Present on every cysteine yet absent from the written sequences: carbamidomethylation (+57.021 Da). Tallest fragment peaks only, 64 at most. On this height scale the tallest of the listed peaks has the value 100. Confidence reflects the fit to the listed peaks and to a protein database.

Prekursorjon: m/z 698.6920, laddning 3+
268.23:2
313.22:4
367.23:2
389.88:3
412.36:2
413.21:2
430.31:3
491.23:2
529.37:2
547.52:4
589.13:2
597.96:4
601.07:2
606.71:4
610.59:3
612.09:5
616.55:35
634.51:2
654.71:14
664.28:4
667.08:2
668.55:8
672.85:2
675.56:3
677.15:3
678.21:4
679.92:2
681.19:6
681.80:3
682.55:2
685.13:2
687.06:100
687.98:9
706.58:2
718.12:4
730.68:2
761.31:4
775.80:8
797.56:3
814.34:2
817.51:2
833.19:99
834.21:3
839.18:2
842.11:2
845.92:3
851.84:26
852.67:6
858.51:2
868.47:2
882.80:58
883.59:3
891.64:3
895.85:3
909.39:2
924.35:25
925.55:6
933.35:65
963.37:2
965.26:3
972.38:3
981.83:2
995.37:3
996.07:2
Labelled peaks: 430.31 b4; 547.52 y9^2+; 616.55 y16-H2O^3+; 654.71 y17-H2O^3+ or y17-NH3^3+; 668.55 y11^2+; 718.12 y12^2+; 775.80 y13^2+; 833.19 y14^2+; 851.84 b15-H2O^2+; 882.80 y15^2+; 924.35 y16-H2O^2+ or y16-NH3^2+; 933.35 y16^2+
Rank 1: DNTVDDVIELSDKLYNLK, 0.99
Chemical formula: C91H148N22O34 | Intensity explained: 58% | Bond coverage: 7 of 17 | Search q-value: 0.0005 | Protein: Uncharacterized protein (NWMN_1398, A0A0H3KCU1) | Position in protein: 253-270 | Precursor neutral mass: 2093.054 Da | Stretches of unproven order: D1-N2, I8-E9, L10-K18

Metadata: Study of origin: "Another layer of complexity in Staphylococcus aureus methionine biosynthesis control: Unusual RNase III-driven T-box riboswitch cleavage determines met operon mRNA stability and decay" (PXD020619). The sample is from Staphylococcus aureus subsp. aureus str. Newman. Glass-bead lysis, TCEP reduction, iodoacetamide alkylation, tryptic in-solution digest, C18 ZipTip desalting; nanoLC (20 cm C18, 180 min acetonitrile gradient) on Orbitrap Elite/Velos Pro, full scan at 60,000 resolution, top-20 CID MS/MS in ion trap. The digest was prepared with trypsin. The peptide ions were fragmented by CID. Fragment masses are of low resolution, good to about 0.5 m/z.